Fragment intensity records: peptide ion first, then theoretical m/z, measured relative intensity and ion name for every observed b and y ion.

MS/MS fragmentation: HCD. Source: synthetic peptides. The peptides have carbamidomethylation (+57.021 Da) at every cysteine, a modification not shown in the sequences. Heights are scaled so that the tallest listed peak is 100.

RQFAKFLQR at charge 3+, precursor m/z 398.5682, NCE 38
```
m/z = 175.119 height = 85 annotation = y1+
m/z = 282.169 height = 1 annotation = y4++
m/z = 285.167 height = 100 annotation = b2+
m/z = 303.178 height = 60 annotation = y2+
m/z = 389.722 height = 10 annotation = b6++
m/z = 416.262 height = 99 annotation = y3+
m/z = 432.235 height = 61 annotation = b3+
m/z = 503.272 height = 44 annotation = b4+
m/z = 563.330 height = 87 annotation = y4+
m/z = 631.367 height = 22 annotation = b5+
m/z = 691.425 height = 15 annotation = y5+
m/z = 762.462 height = 4 annotation = y6+
```

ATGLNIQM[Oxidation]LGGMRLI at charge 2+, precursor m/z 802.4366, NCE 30
```
m/z = 173.092 height = 13 annotation = b2+
m/z = 230.114 height = 17 annotation = b3+
m/z = 343.198 height = 10 annotation = b4+
m/z = 401.287 height = 14 annotation = y3+
m/z = 457.241 height = 16 annotation = b5+
m/z = 570.325 height = 20 annotation = b6+
m/z = 589.349 height = 25 annotation = y5+
m/z = 646.370 height = 100 annotation = y6+
m/z = 680.347 height = 12 annotation = b13++
m/z = 759.455 height = 50 annotation = y7+
m/z = 906.490 height = 46 annotation = y8+
m/z = 1034.549 height = 94 annotation = y9+
m/z = 1147.633 height = 40 annotation = y10+
m/z = 1261.676 height = 37 annotation = y11+
```

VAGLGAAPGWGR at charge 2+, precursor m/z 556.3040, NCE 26
```
m/z = 171.113 height = 18 annotation = b2+
m/z = 228.134 height = 41 annotation = b3+
m/z = 232.140 height = 3 annotation = y2+
m/z = 341.218 height = 11 annotation = b4+
m/z = 398.240 height = 4 annotation = b5+
m/z = 442.741 height = 3 annotation = y9++
m/z = 469.277 height = 7 annotation = b6+
m/z = 471.251 height = 5 annotation = y10++
m/z = 475.241 height = 2 annotation = y4+
m/z = 506.770 height = 4 annotation = y11++
m/z = 540.314 height = 8 annotation = b7+
m/z = 572.294 height = 75 annotation = y5+
m/z = 643.331 height = 34 annotation = y6+
m/z = 714.368 height = 20 annotation = y7+
m/z = 771.390 height = 100 annotation = y8+
m/z = 884.474 height = 6 annotation = y9+
m/z = 941.495 height = 25 annotation = y10+
m/z = 1012.532 height = 5 annotation = y11+
```

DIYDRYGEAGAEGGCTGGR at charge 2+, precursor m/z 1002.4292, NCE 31
```
m/z = 175.119 height = 6 annotation = y1+
m/z = 229.118 height = 4 annotation = b2+
m/z = 289.162 height = 4 annotation = y3+
m/z = 390.210 height = 2 annotation = y4+
m/z = 607.262 height = 2 annotation = y6+
m/z = 663.310 height = 6 annotation = b5+
m/z = 664.283 height = 19 annotation = y7+
m/z = 749.329 height = 91 annotation = y15++
m/z = 793.326 height = 3 annotation = y8+
m/z = 806.842 height = 3 annotation = y16++
m/z = 826.373 height = 2 annotation = b6+
m/z = 864.363 height = 2 annotation = y9+
m/z = 883.394 height = 2 annotation = b7+
m/z = 888.374 height = 4 annotation = y17++
m/z = 921.384 height = 8 annotation = y10+
m/z = 944.916 height = 100 annotation = y18++
m/z = 992.421 height = 17 annotation = y11+
m/z = 1012.437 height = 12 annotation = b8+
m/z = 1083.474 height = 3 annotation = b9+
m/z = 1121.464 height = 2 annotation = y12+
m/z = 1140.496 height = 2 annotation = b10+
m/z = 1178.485 height = 9 annotation = y13+
m/z = 1211.533 height = 4 annotation = b11+
m/z = 1340.575 height = 14 annotation = b12+
m/z = 1341.549 height = 13 annotation = y14+
m/z = 1397.597 height = 3 annotation = b13+
m/z = 1454.618 height = 2 annotation = b14+
m/z = 1614.649 height = 2 annotation = b15+
m/z = 1829.740 height = 2 annotation = b18+
```

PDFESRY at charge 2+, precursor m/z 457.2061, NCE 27
```
m/z = 182.081 height = 31 annotation = y1+
m/z = 213.087 height = 37 annotation = b2+
m/z = 360.155 height = 6 annotation = b3+
m/z = 366.669 height = 4 annotation = b6++
m/z = 425.214 height = 22 annotation = y3+
m/z = 489.198 height = 2 annotation = b4+
m/z = 554.257 height = 20 annotation = y4+
m/z = 701.325 height = 75 annotation = y5+
m/z = 732.331 height = 8 annotation = b6+
m/z = 816.352 height = 100 annotation = y6+
```

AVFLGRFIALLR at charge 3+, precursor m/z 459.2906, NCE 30
```
m/z = 171.113 height = 8 annotation = b2+
m/z = 175.119 height = 5 annotation = y1+
m/z = 318.181 height = 2 annotation = b3+
m/z = 472.324 height = 4 annotation = y4+
m/z = 473.303 height = 19 annotation = y8++
m/z = 529.845 height = 24 annotation = y9++
m/z = 603.380 height = 100 annotation = y10++
m/z = 652.914 height = 3 annotation = y11++
m/z = 732.477 height = 1 annotation = y6+
```

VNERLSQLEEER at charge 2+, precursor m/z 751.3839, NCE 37
```
m/z = 175.119 height = 90 annotation = y1+
m/z = 214.119 height = 24 annotation = b2+
m/z = 304.162 height = 100 annotation = y2+
m/z = 343.161 height = 5 annotation = b3+
m/z = 414.222 height = 5 annotation = b7++
m/z = 433.204 height = 29 annotation = y3+
m/z = 499.262 height = 24 annotation = b4+
m/z = 562.247 height = 19 annotation = y4+
m/z = 580.307 height = 33 annotation = y9++
m/z = 644.828 height = 10 annotation = y10++
m/z = 675.331 height = 19 annotation = y5+
m/z = 699.378 height = 10 annotation = b6+
m/z = 803.389 height = 14 annotation = y6+
m/z = 827.437 height = 29 annotation = b7+
m/z = 890.421 height = 57 annotation = y7+
m/z = 940.521 height = 19 annotation = b8+
m/z = 1003.505 height = 48 annotation = y8+
m/z = 1069.564 height = 38 annotation = b9+
m/z = 1198.606 height = 38 annotation = b10+
m/z = 1327.649 height = 14 annotation = b11+
```

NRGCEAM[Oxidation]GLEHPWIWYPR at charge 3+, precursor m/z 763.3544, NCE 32
```
m/z = 175.119 height = 11 annotation = y1+
m/z = 271.151 height = 2 annotation = b2+
m/z = 272.172 height = 10 annotation = y2+
m/z = 418.163 height = 2 annotation = b7++
m/z = 435.235 height = 6 annotation = y3+
m/z = 446.674 height = 3 annotation = b8++
m/z = 509.269 height = 21 annotation = y7++
m/z = 577.798 height = 11 annotation = y8++
m/z = 617.246 height = 5 annotation = b5+
m/z = 621.314 height = 24 annotation = y4+
m/z = 636.266 height = 17 annotation = b11++
m/z = 642.320 height = 2 annotation = y9++
m/z = 684.793 height = 3 annotation = b12++
m/z = 688.283 height = 5 annotation = b6+
m/z = 727.372 height = 5 annotation = y11++
m/z = 734.398 height = 30 annotation = y5+
m/z = 777.832 height = 3 annotation = b13++
m/z = 834.375 height = 8 annotation = b14++
m/z = 835.319 height = 3 annotation = b7+
m/z = 836.409 height = 2 annotation = y13++
m/z = 892.340 height = 8 annotation = b8+
m/z = 920.478 height = 22 annotation = y6+
m/z = 927.414 height = 3 annotation = b15++
m/z = 1005.424 height = 6 annotation = b9+
m/z = 1008.946 height = 3 annotation = b16++
m/z = 1009.456 height = 3 annotation = y16++
m/z = 1017.531 height = 100 annotation = y7+
m/z = 1087.507 height = 3 annotation = y17++
m/z = 1134.467 height = 25 annotation = b10+
m/z = 1154.589 height = 10 annotation = y8+
m/z = 1271.526 height = 8 annotation = b11+
m/z = 1283.632 height = 5 annotation = y9+
```

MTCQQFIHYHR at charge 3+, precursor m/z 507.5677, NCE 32
```
m/z = 175.119 height = 57 annotation = y1+
m/z = 233.095 height = 26 annotation = b2+
m/z = 306.654 height = 23 annotation = y4++
m/z = 312.178 height = 41 annotation = y2+
m/z = 363.196 height = 7 annotation = y5++
m/z = 436.730 height = 13 annotation = y6++
m/z = 475.241 height = 69 annotation = y3+
m/z = 500.759 height = 15 annotation = y7++
m/z = 564.789 height = 21 annotation = y8++
m/z = 612.300 height = 100 annotation = y4+
m/z = 644.804 height = 95 annotation = y9++
m/z = 695.328 height = 80 annotation = y10++
m/z = 725.384 height = 44 annotation = y5+
m/z = 872.453 height = 50 annotation = y6+
m/z = 1000.511 height = 34 annotation = y7+
m/z = 1128.570 height = 14 annotation = y8+
```

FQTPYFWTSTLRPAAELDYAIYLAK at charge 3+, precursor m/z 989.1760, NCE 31
```
m/z = 147.113 height = 18 annotation = y1+
m/z = 218.150 height = 29 annotation = y2+
m/z = 276.134 height = 100 annotation = b2+
m/z = 331.234 height = 21 annotation = y3+
m/z = 377.182 height = 29 annotation = b3+
m/z = 494.297 height = 34 annotation = y4+
m/z = 607.381 height = 10 annotation = y5+
m/z = 678.419 height = 3 annotation = y6+
m/z = 797.435 height = 3 annotation = y14++
m/z = 813.409 height = 3 annotation = b13++
m/z = 841.482 height = 8 annotation = y7+
m/z = 904.501 height = 2 annotation = y16++
m/z = 948.017 height = 8 annotation = y17++
m/z = 998.541 height = 18 annotation = y18++
m/z = 1005.510 height = 2 annotation = b17++
m/z = 1069.593 height = 3 annotation = y9+
m/z = 1091.581 height = 19 annotation = y19++
m/z = 1165.115 height = 14 annotation = y20++
m/z = 1198.635 height = 3 annotation = y10+
m/z = 1246.647 height = 6 annotation = y21++
m/z = 1269.672 height = 2 annotation = y11+
m/z = 1295.173 height = 22 annotation = y22++
m/z = 1345.697 height = 11 annotation = y23++
m/z = 1437.762 height = 6 annotation = y13+
```

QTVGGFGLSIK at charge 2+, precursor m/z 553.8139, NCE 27
```
m/z = 147.113 height = 10 annotation = y1+
m/z = 230.114 height = 16 annotation = b2+
m/z = 260.197 height = 4 annotation = y2+
m/z = 329.182 height = 3 annotation = b3+
m/z = 332.705 height = 2 annotation = y6++
m/z = 347.229 height = 13 annotation = y3+
m/z = 389.727 height = 1 annotation = y8++
m/z = 439.261 height = 13 annotation = y9++
m/z = 460.313 height = 3 annotation = y4+
m/z = 517.334 height = 26 annotation = y5+
m/z = 664.403 height = 15 annotation = y6+
m/z = 721.424 height = 28 annotation = y7+
m/z = 778.446 height = 100 annotation = y8+
m/z = 877.514 height = 48 annotation = y9+
m/z = 960.515 height = 2 annotation = b10+
m/z = 978.562 height = 8 annotation = y10+
```